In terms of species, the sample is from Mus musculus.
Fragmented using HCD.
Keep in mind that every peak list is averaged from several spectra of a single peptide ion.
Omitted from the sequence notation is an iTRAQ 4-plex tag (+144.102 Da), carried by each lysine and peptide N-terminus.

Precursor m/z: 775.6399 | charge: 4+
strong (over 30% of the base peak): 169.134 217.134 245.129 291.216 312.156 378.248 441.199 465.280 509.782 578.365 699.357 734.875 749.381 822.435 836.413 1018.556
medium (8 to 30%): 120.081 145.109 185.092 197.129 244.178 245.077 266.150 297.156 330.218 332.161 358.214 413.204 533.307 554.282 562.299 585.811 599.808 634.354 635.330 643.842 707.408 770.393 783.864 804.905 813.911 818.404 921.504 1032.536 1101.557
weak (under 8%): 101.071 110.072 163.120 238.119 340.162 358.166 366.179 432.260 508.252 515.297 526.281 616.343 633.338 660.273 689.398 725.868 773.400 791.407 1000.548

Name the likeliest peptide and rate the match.
VSTTTDSPVS(+79.97)PAQAASPFIPVDELSSK - firm

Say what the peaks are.
291.22 [y_1 +K]; 378.25 [y_2 +S]; 465.28 [y_3 +S]; 578.37 [y_4 +L]; 707.41 [y_5 +E]; 822.44 [y_6 +D]; 921.50 [y_7 +V]; 1018.56 [y_8 +P]; 509.78 [y_8++]; 244.18 [b_1 +V]; 432.26 [b_3 +ST]; 533.31 [b_4 +T]; 634.35 [b_5 +T]; 749.38 [b_6 +D]; 836.41 [b_7 +S]; 1032.54 [b_9 +PV]; 689.40 [y_5-H2O]; 1000.55 [y_8-H2O]; 515.30 [b_4-H2O]; 616.34 [b_5-H2O]; 818.40 [b_7-H2O]; 1101.56 [b_10-H3PO4]; 169.13 [internal PV-CO]; 185.09 [internal SP]; 197.13 [internal PV]; 217.13 [internal PF-CO]; 245.08 [internal DE]; 245.13 [internal PF]; 297.16 [internal PAQ]; 312.16 [internal PVD]; 332.16 [internal SPF]; 358.17 [internal DEL]; 358.21 [internal PFI]; 441.20 [internal PVDE]; 554.28 [internal PVDEL]; 660.27 [internal PVS(+79.97)PAQ]; 101.07 [Q immonium]; 120.08 [F immonium]; 145.11 [tag ion]